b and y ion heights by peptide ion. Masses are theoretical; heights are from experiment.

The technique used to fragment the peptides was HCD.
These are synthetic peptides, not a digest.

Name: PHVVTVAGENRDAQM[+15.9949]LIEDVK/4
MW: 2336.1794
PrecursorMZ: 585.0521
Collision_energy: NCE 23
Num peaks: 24
147.113 12 y1
246.181 23 y2
352.708 22 b7++
432.231 23 y7++
490.251 28 y4
492.251 20 b14+++
534.303 26 b5
541.263 76 b15+++
568.946 26 y15+++
578.958 71 b16+++
603.335 59 y5
633.372 38 b6
667.343 8 y11++
673.844 29 b13++
698.009 9 b19+++
716.419 57 y6
724.364 32 y12++
737.873 58 b14++
788.885 22 y13++
811.391 51 b15++
817.396 100 y14++
852.915 73 y15++
863.454 19 y7
867.933 10 b16++

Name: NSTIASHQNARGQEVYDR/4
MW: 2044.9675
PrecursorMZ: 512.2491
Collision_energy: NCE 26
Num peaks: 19
175.119 6 y1
202.082 16 b2
453.209 5 y3
487.251 15 b5
491.571 11 y12+++
511.754 67 y8++
520.582 21 y13+++
544.261 100 y14+++
547.273 6 y9++
581.956 79 y15+++
604.294 15 y10++
615.638 85 y16+++
644.649 45 y17+++
668.324 13 y11++
681.320 4 y5
711.342 12 b7
736.853 8 y12++
780.369 6 y13++
815.888 13 y14++

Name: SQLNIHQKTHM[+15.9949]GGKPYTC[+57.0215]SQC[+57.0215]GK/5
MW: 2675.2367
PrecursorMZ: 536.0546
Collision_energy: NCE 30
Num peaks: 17
147.113 28 y1
204.134 21 y2
216.098 100 b2
364.165 25 y3
370.147 12 y6++
411.217 9 b7++
492.223 11 y4
542.899 16 y14+++
550.729 12 y9++
579.255 45 y5
661.966 21 y17+++
671.798 19 y12++
707.652 61 y18+++
739.286 30 y6
745.347 38 y19+++
840.334 24 y7
1100.450 14 y9

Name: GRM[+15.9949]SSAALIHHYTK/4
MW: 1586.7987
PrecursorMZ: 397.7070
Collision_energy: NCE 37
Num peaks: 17
147.113 100 y1
214.130 75 b2
248.160 30 y2
274.645 9 y4++
343.174 49 y5++
361.165 32 b3
399.716 28 y6++
411.224 41 y3
448.197 13 b4
456.259 12 y7++
491.777 23 y8++
535.229 29 b5
548.283 99 y4
606.266 14 b6
685.342 82 y5
790.388 30 b8
798.426 34 y6

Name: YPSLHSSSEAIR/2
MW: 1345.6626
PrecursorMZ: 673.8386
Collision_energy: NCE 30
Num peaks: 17
175.119 17 y1
261.123 13 b2
348.155 19 b3
359.240 5 y3
443.723 29 y8++
461.239 6 b4
500.265 15 y9++
543.781 20 y10++
575.315 3 y5
592.307 100 y11++
598.298 12 b5
662.347 19 y6
749.379 69 y7
886.438 78 y8
999.522 21 y9
1059.474 5 b10
1086.554 45 y10

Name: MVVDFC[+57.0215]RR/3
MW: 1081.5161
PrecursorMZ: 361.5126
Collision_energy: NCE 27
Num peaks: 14
166.114 1 y2++
175.119 5 y1
231.116 5 b2
246.129 1 y3++
319.663 60 y4++
330.185 1 b3
331.220 1 y2
377.177 12 y5++
426.711 100 y6++
476.245 90 y7++
491.251 1 y3
638.319 1 y4
753.346 1 y5
852.414 1 y6

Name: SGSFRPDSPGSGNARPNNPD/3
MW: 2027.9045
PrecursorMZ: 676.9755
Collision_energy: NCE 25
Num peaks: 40
134.045 1 y1
145.061 2 b2
231.098 72 y2
345.140 3 y3
417.691 2 b8++
449.212 1 y8++
466.217 3 b9++
477.723 1 y9++
494.728 4 b10++
521.239 1 y10++
535.262 3 b5
538.244 5 b11++
556.236 5 y5
566.755 3 b12++
598.276 8 y12++
623.776 3 b13++
632.315 1 b6
641.792 1 y13++
659.295 7 b14++
712.337 5 y6
737.345 21 b15++
747.342 7 b7
747.832 1 y15++
783.374 5 y7
785.871 1 b16++
825.883 1 y16++
834.374 15 b8
842.893 16 b17++
897.417 4 y8
899.914 100 b18++
942.933 2 y18++
948.441 1 b19++
954.439 5 y9
971.444 1 y19++
988.448 4 b10
1041.471 2 y10
1075.480 2 b11
1098.492 2 y11
1132.502 2 b12
1246.545 1 b13

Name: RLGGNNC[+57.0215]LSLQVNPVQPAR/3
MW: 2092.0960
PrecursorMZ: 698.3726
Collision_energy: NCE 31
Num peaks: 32
175.119 10 y1
270.192 3 b2
306.664 8 b6++
334.198 19 y6++
343.209 42 y3
384.235 1 b4
386.680 11 b7++
391.219 7 y7++
443.222 6 b8++
471.267 21 y4
486.738 17 b9++
498.278 5 b5
543.280 7 b10++
570.336 8 y5
607.309 8 b11++
612.321 11 b6
656.843 8 b12++
667.389 100 y6
713.865 1 b13++
762.391 1 b14++
772.352 21 b7
781.432 83 y7
880.500 45 y8
885.436 24 b8
972.468 31 b9
1008.559 23 y9
1085.552 22 b10
1121.643 5 y10
1208.675 10 y11
1213.611 21 b11
1312.679 6 b12
1426.722 7 b13

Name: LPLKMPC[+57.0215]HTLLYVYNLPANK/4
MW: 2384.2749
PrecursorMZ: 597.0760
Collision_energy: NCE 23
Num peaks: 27
147.113 4 y1
211.144 1 b2
215.126 10 y4++
261.156 6 y2
271.668 4 y5++
328.690 2 y6++
332.193 4 y3
410.222 11 y7++
429.246 100 y4
489.933 5 b12+++
522.956 4 b13+++
541.287 1 y9++
542.330 19 y5
569.296 1 y14+++
596.323 6 b10++
615.325 4 b15+++
652.865 32 b11++
653.019 5 b16+++
654.372 2 y11++
656.373 45 y6
734.396 81 b12++
783.930 99 b13++
819.436 25 y7
865.462 25 b14++
918.504 3 y8
922.484 46 b15++
979.026 4 b16++

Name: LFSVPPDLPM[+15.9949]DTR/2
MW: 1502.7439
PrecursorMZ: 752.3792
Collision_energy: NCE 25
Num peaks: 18
175.119 1 y1
261.160 12 b2
276.167 6 y2
348.192 13 b3
447.260 4 b4
480.726 2 y8++
529.253 100 y9++
544.313 1 b5
578.787 3 y10++
635.282 3 y5
695.837 1 y12++
748.366 4 y6
863.393 2 y7
869.477 1 b8
960.445 7 y8
1057.498 81 y9
1156.567 1 y10
1243.599 6 y11

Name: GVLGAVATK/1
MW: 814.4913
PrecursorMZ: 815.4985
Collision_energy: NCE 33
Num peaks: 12
147.113 39 y1
157.097 11 b2
248.160 33 y2
319.198 69 y3
327.203 19 b4
398.240 100 b5
418.266 54 y4
489.303 14 y5
497.308 32 b6
546.325 29 y6
568.345 23 b7
659.409 36 y7

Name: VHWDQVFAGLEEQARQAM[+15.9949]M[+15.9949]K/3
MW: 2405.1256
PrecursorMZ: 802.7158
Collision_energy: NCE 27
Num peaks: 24
147.113 2 y1
237.135 87 b2
423.214 21 b3
538.241 7 b4
562.763 3 y9++
640.279 2 y5
666.299 5 b5
712.337 9 y12++
747.856 3 y13++
765.368 11 b6
770.365 33 b13++
821.390 14 y14++
867.418 2 y7
870.924 7 y15++
934.953 9 y16++
947.963 4 b16++
983.473 6 b8
983.482 6 b17++
992.467 26 y17++
995.476 2 y8
1040.495 3 b9
1057.000 3 b18++
1085.506 100 y18++
1153.579 3 b10